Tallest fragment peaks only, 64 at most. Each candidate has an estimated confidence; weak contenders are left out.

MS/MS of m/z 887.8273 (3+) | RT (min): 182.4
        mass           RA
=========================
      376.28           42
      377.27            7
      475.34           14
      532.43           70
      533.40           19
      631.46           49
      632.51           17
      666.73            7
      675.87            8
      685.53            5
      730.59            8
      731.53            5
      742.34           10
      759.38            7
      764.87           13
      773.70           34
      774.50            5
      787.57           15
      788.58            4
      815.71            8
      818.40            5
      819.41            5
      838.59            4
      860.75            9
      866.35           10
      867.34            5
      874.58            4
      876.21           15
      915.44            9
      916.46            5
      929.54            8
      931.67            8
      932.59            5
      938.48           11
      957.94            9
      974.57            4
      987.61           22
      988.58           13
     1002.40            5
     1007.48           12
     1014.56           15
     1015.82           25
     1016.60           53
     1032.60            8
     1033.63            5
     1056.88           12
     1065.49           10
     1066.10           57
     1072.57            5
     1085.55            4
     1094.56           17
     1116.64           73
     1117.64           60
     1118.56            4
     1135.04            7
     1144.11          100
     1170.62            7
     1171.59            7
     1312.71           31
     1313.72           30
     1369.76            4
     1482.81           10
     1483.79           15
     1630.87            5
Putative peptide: (tmt)-VIMGEEVEPVGLM(ox)TGSGVVGVK(tmt) - very strong, 99%
Modified residues: a TMT 6/10/11-plex tag on the N-terminus, oxidation on M13 and a TMT 6/10/11-plex tag on K22
Formula: C111[13C]8H203N25[15N]2O36S2
Error: +2.5 ppm
Bonds covered: 16 of 21
Species: Homo sapiens
Order not shown by the fragments: V1-G4, E6-V7, P9-V10
Identified fragments: 376.28 (y1), 377.27 (y1 isotope), 475.34 (y2), 532.43 (y3), 533.40 (y3 isotope), 631.46 (y4), 632.51 (y4 isotope), 675.87 (y12 2+), 685.53 (b11 2+), 730.59 (y5), 731.53 (y5 isotope), 759.38 (b5), 773.70 (y14 2+), 787.57 (y6), 788.58 (y6 isotope), 815.71 (b13 2+), 866.35 (b14 2+), 874.58 (y7), 931.67 (y8), 932.59 (y8 isotope), 987.61 (b7), 988.58 (b7 isotope), 1014.56 (y9-H2O), 1016.60 (y18 2+), 1032.60 (y9), 1033.63 (y9 isotope), 1056.88 (b19-H2O 2+), 1065.49 (b19 2+), 1094.56 (b20 2+), 1116.64 (b8), 1117.64 (b8 isotope), 1312.71 (b10), 1313.72 (b10 isotope), 1369.76 (b11), 1482.81 (b12)

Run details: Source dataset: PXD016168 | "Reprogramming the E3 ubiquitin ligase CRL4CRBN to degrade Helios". Sample organism: Homo sapiens. The proteins were cleaved with trypsin. Setup: Orbitrap Fusion Lumos, CID. Low-resolution MS/MS; allow 0.5 m/z on fragment masses.